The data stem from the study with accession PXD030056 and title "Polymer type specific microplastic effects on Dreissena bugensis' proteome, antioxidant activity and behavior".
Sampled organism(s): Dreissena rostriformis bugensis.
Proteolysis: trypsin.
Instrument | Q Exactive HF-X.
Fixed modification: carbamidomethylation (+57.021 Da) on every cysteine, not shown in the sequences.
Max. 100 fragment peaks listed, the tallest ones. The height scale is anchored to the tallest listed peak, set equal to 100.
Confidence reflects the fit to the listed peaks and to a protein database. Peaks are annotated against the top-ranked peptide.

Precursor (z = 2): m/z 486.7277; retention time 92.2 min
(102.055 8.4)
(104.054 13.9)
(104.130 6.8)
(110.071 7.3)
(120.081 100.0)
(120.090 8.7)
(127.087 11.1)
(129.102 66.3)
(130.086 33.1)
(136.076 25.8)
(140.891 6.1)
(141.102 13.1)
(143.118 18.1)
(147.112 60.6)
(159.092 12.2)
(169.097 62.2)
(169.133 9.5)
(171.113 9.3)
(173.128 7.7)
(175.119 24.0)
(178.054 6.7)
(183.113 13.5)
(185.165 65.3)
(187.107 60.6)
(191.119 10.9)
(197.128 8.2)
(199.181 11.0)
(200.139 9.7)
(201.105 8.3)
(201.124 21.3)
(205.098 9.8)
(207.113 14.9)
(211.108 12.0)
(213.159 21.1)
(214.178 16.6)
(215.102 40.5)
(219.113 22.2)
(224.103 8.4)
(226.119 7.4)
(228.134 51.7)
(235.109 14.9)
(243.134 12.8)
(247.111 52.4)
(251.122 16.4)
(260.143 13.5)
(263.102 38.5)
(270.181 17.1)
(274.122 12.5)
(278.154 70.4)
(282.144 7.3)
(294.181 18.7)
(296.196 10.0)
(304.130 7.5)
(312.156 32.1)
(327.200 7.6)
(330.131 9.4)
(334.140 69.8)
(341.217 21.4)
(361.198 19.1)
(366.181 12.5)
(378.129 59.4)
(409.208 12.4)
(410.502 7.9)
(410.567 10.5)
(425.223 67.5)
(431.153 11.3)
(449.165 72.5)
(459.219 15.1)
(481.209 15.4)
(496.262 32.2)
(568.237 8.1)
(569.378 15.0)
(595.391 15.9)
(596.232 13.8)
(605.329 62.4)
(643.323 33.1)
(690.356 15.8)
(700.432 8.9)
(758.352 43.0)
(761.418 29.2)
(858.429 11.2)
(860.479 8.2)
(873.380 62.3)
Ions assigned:
147.112  y(1) +K
278.154  y(2) +M
425.223  y(3) +F
496.262  y(4) +A
643.323  y(5) +F
758.352  y(6) +D
873.380  y(7) +D
215.102  b(2) +VD
330.131  b(3) +D
129.102  y(1)-H2O
130.086  y(1)-NH3
260.143  y(2)-H2O
187.107  a(2)
334.140  internal DFA
366.181  internal FAF
378.129  internal DDF
449.165  internal DDFA
481.209  internal DFAF
104.054  M immonium
120.081  F immonium
Top hit: VDDFAFMK
Match confidence: 99%
Molecular formula: C45H65N9O13S; Monoisotopic mass: 971.4423 Da; Error: -1.4 ppm; Protein match: GOLD domain-containing protein (DPMN_086615, A0A9D4KQT4); Observed mass: 971.441 Da